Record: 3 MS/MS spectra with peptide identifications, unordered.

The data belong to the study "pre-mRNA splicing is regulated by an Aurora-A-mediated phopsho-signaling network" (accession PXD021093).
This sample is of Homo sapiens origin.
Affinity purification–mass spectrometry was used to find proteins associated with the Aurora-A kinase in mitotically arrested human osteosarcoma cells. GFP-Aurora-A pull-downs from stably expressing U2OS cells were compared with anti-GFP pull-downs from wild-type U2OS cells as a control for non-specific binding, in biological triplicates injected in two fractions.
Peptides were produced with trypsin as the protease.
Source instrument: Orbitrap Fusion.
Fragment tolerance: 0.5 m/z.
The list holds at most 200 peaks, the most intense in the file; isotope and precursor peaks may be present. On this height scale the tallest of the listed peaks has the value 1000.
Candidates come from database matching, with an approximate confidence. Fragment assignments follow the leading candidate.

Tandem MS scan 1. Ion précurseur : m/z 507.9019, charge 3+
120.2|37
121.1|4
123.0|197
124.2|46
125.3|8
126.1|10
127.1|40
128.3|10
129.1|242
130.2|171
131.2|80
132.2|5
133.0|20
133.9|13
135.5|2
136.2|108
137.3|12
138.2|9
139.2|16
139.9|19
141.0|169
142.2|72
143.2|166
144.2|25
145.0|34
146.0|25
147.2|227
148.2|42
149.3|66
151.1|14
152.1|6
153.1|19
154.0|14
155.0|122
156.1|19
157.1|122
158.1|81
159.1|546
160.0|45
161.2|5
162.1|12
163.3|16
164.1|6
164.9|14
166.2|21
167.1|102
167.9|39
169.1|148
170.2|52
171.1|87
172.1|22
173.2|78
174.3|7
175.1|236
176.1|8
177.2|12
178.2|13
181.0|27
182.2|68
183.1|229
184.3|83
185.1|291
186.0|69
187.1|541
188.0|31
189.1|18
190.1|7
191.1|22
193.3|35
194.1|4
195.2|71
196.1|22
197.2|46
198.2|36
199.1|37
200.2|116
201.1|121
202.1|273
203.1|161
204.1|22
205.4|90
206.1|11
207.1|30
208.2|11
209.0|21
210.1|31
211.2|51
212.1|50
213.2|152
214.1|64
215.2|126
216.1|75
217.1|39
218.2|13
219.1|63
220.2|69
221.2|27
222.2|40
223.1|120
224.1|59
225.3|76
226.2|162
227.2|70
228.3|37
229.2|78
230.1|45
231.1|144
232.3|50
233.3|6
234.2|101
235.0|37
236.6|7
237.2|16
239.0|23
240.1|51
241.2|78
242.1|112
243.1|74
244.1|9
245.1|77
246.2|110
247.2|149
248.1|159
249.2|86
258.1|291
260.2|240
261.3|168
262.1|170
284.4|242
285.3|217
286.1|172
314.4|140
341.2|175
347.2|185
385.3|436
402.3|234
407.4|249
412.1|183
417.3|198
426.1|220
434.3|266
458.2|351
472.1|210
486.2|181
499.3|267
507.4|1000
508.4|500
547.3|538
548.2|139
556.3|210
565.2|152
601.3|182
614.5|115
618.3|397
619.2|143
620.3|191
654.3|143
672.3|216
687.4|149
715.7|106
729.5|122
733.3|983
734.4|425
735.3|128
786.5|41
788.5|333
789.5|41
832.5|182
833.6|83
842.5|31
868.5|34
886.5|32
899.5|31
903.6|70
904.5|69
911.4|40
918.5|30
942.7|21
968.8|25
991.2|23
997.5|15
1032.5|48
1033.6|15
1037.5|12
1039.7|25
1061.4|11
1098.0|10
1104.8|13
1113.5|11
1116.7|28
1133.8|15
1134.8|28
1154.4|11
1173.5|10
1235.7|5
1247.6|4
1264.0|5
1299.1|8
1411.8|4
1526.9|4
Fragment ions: 147.2 (y1 +K), 347.2 (y3 +AE), 547.3 (y5 +AT(fo)), 618.3 (y6 +A), 733.3 (y7 +D), 832.5 (y8 +V), 1032.5 (y10 +EA), 187.1 (b2 +GE), 129.1 (y1-H2O), 258.1 (y2-H2O), 458.2 (y4-H2O), 169.1 (b2-H2O), 672.3 (b7-H2O), 159.1 (a2), 601.3 (b6-H2O or y6-NH3), 548.2 (y5 iso1), 734.4 (y7 iso1), 833.6 (y8 iso1), 1033.6 (y10 iso1)
Likeliest peptide: GETTTEAVDAAT(fo)AEK
Chance of being right: 0.90
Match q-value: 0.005
Protein match: Immunoglobulin G-binding protein G (spg, P06654)
Location: 240-254

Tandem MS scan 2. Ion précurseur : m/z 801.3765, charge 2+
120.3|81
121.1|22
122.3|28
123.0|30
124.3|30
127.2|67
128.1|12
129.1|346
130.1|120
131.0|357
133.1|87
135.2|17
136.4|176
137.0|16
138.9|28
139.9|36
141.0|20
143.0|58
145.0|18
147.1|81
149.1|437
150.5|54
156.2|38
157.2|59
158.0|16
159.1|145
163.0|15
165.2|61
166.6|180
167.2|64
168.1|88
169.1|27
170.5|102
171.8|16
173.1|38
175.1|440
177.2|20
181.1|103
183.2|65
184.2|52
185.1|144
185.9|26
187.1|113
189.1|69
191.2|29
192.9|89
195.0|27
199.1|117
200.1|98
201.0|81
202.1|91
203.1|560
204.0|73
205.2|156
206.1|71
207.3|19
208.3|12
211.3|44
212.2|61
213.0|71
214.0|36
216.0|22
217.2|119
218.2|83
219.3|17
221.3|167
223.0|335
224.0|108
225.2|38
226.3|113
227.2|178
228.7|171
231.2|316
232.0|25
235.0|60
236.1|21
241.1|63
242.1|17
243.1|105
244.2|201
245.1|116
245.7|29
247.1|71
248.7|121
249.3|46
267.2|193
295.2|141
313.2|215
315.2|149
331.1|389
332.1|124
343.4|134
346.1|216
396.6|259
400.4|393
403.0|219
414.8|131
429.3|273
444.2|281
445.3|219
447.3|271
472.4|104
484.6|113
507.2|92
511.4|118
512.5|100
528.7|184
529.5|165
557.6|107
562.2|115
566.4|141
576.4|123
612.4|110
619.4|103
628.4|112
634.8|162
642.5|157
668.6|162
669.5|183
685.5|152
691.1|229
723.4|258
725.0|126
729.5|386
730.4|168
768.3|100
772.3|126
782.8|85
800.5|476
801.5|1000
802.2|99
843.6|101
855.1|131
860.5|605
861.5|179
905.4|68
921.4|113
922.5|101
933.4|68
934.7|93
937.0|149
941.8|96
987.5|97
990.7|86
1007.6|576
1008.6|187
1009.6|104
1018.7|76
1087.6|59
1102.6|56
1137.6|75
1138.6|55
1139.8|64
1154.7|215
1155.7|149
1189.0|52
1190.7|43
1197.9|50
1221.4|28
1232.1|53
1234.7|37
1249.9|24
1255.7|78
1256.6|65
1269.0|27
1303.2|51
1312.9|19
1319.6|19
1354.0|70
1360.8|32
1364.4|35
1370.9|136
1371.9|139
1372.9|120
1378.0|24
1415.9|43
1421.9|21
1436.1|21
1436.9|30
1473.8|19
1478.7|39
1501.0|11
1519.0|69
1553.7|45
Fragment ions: 175.1 (y1 +R), 400.4 (y3 +PQ), 528.7 (y4 +K), 642.5 (y5 +N), 729.5 (y6 +S), 860.5 (y7 +M), 1007.6 (y8 +F), 1154.7 (y9 +F), 1255.7 (y10 +T), 628.4 (y10^2), 1370.9 (y11 +D), 231.2 (b2 +TE), 346.1 (b3 +D), 447.3 (b4 +T), 157.2 (y1-H2O), 511.4 (y4-NH3), 213.0 (b2-H2O), 429.3 (b4-H2O), 576.4 (b5-H2O), 723.4 (b6-H2O), 203.1 (a2), 566.4 (a5), 120.3 (F immonium), 730.4 (y6 iso1), 861.5 (y7 iso1), 1008.6 (y8 iso1), 1155.7 (y9 iso1), 1256.6 (y10 iso1), 1371.9 (y11 iso1)
Likeliest peptide: TEDTFFMSNKPQR isolated at M+1
Chance of being right: 0.99
Protein match: Centrosomal protein of 192 kDa (CEP192, Q8TEP8)
Location: 688-700

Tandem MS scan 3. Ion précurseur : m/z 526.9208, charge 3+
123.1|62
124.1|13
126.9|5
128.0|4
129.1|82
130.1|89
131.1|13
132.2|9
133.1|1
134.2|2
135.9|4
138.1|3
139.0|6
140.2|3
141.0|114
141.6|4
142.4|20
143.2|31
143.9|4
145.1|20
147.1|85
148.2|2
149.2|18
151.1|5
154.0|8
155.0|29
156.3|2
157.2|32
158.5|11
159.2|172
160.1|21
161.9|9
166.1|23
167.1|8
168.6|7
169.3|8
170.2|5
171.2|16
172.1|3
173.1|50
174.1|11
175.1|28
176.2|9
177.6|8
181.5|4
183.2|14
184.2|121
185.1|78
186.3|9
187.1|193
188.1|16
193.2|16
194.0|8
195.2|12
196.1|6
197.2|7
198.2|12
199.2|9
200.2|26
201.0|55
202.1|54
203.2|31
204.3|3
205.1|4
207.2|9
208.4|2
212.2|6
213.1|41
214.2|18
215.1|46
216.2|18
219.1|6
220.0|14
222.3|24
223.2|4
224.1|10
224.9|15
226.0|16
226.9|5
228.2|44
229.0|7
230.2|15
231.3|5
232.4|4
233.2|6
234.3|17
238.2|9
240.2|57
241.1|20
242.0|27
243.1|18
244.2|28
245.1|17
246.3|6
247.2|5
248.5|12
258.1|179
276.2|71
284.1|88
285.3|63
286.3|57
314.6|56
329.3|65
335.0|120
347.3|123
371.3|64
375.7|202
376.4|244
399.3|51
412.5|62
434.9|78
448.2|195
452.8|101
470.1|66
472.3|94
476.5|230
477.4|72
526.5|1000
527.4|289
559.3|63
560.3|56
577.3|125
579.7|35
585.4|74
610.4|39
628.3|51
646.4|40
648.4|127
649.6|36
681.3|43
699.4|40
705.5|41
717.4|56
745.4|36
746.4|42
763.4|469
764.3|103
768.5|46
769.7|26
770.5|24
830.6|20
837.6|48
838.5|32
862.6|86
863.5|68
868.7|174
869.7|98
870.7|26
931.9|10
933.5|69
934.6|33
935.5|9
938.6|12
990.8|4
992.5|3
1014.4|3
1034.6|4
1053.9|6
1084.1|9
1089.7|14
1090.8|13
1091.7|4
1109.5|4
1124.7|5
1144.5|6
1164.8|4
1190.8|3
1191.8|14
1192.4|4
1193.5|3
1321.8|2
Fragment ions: 147.1 (y1 +K), 276.2 (y2 +E), 347.3 (y3 +A), 448.2 (y4 +T), 577.3 (y5 +E), 648.4 (y6 +A), 763.4 (y7 +D), 862.6 (y8 +V), 933.5 (y9 +A), 1089.7 (y10 +K(fo)), 187.1 (b2 +GE), 717.4 (b7), 129.1 (y1-H2O), 130.1 (y1-NH3), 258.1 (y2-H2O), 329.3 (y3-H2O), 559.3 (y5-H2O), 745.4 (y7-H2O), 371.3 (b4-H2O), 472.3 (b5-H2O), 628.3 (b6-H2O), 699.4 (b7-H2O), 159.2 (a2), 649.6 (y6 iso1), 764.3 (y7 iso1), 934.6 (y9 iso1)
Likeliest peptide: GETTTK(fo)AVDAETAEK
Chance of being right: 0.85
Not ruled out: something else, probability 0.15
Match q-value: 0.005
Protein match: Immunoglobulin G-binding protein G (spg, P06654)
Location: 310-324